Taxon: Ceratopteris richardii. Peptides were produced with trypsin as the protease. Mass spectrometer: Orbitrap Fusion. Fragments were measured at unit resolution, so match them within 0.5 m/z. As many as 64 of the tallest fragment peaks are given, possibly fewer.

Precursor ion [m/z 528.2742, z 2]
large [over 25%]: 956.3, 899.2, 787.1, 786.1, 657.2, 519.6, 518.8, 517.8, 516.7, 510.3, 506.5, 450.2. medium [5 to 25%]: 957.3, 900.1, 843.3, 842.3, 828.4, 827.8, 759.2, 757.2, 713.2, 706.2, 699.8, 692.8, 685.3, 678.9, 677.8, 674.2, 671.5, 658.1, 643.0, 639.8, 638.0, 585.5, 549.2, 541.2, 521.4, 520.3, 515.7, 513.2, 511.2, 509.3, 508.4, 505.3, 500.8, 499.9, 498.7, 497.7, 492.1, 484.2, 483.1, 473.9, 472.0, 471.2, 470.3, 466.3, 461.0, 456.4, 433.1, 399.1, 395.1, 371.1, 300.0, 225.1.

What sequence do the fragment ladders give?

The precursor at m/z 528.2742, charge 2+, has a neutral mass of 1054.534 Da.

y series read C-terminus first; origin at water plus a proton (19.018):
y ion 395.1: +376.1 = an open gap
y ion 510.3: +115.2 = D
y ion 657.2: +146.9 = F
y ion 786.1: +128.9 = E
y ion 899.2: +113.1 = L/I
y ion 956.3: +57.1 = G
Remainder from the last y ion to MH+: 99.2 = V

Putting the steps together: VGLEFD[376.1]. This is not a full sequence. Leu and Ile weigh the same, so both are written L.

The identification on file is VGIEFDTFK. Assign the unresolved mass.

376.1 = TFK (calculated 376.211)
The peptide's calculated mass is 1054.534 Da.

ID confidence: 99%
Annotated peaks:
395.1 y3
399.1 b4
450.2 y7^2
492.1 y4-H2O
510.3 y4
511.2 y4 iso1
518.8 prec-H2O^2
657.2 y5
658.1 y5 iso1
786.1 y6
787.1 y6 iso1
899.2 y7
900.1 y7 iso1
956.3 y8
957.3 y8 iso1